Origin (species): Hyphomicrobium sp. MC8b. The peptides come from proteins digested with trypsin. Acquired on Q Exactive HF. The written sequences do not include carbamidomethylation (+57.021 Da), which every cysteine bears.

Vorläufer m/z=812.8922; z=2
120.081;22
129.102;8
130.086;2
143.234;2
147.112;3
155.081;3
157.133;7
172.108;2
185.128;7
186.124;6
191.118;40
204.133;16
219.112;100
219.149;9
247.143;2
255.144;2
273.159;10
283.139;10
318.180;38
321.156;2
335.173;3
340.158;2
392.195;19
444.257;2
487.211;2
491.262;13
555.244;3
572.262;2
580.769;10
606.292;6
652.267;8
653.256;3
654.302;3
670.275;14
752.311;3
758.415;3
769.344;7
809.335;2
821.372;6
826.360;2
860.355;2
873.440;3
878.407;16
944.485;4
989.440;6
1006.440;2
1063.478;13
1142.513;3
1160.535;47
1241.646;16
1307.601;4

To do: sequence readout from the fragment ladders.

The precursor, m/z 812.8922 with charge state 2+, has neutral mass 1623.770 Da.

y series, reading in from the C-terminus, initial value water plus a proton (19.018):
y1 147.112: +128.094 = K
y2 204.133: +57.021 = G
y3 335.173: +131.040 = M
y4 392.195: +57.022 = G
y5 491.262: +99.067 = V
y6 606.292: +115.030 = D
y8 821.372: +215.080 = perhaps N + T, or Q + S (order unknown)
y9 878.407: +57.035 = G
y11 1063.478: +185.071 = perhaps A + N, or G + Q (order unknown)
y12 1160.535: +97.057 = P
y13 1307.601: +147.066 = F
Between the last y ion and the whole peptide (MH+): 317.18 = a stretch of undetermined residues

The b ladder begins at 1.007 (a proton) and is read from the N-terminus:
b2 219.112: +218.105 = perhaps A + F (order unknown)
b3 318.180: +99.068 = V

Together the steps give <218.105>VFP<185.071>G<215.080>DVGMGK, with each open stretch written as its mass.

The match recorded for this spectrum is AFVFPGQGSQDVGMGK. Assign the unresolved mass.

218.105 Da is AF, whose residues add up to 218.106.
185.071 Da is GQ, whose residues add up to 185.080.
215.080 Da is SQ, whose residues add up to 215.091.
Its calculated mass is 1623.772 Da, and the precursor gives 1623.770.

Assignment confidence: 99%
Ion assignments:
imm. F 120.081
y1-H2O 129.102
y1-NH3 130.086
y1 147.112
int. PG 155.081
y2-H2O 186.124
a2 191.118
y2 204.133
b2 219.112
int. FV-CO 219.149
int. FV 247.143
int. PGQ 283.139
b3 318.180
y3 335.173
int. PGQG 340.158
y4 392.195
y5 491.262
y12-NH3(2+) 572.262
y12(2+) 580.769
y6 606.292
y13(2+) 654.302
y8 821.372
y9 878.407
y10-NH3 989.440
y11 1063.478
y12-H2O 1142.513
y12 1160.535
y13 1307.601